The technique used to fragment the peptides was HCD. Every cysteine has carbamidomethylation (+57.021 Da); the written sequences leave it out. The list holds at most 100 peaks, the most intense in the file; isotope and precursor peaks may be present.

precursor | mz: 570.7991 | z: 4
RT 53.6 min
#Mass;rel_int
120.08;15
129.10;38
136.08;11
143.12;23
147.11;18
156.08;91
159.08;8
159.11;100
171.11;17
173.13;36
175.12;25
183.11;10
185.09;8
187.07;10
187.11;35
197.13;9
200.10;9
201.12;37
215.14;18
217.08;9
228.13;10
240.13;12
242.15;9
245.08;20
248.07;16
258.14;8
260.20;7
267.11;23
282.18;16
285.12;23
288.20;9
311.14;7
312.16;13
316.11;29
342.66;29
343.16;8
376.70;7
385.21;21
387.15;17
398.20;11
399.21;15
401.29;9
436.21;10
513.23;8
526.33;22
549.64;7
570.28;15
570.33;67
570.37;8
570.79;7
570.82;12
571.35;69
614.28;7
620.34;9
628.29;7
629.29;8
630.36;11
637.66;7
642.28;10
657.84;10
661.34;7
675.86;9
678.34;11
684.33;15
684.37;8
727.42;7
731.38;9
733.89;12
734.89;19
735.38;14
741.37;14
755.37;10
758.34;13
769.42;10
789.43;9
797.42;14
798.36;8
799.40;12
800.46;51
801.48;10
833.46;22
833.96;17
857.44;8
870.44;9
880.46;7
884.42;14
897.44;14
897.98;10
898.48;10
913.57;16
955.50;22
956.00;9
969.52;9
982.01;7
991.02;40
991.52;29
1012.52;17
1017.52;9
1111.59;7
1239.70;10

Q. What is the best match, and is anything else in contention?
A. ISVADEAQVQKVKELEDLEH, probability 99%

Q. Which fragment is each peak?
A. 156.08 y1; 173.13 a2; 183.11 b2-H2O; 201.12 b2; 240.13 int(SVA-H2O); 258.14 int(SVA); 267.11 y2-H2O; 282.18 b3-H2O; 285.12 y2; 398.20 y3; 513.23 y4; 620.34 y10++; 642.28 y5; 675.86 y11-NH3++; 684.37 y11++; 733.89 y12++; 755.37 y6; 789.43 y13-NH3++; 833.46 y14++; 833.96 y14++ M+1; 884.42 y7; 897.98 y15++; 898.48 y15++ M+1; 955.50 y16++; 956.00 y16++ M+1; 982.01 y17-H2O++; 991.02 y17++; 991.52 y17++ M+1; 1012.52 y8; 1111.59 y9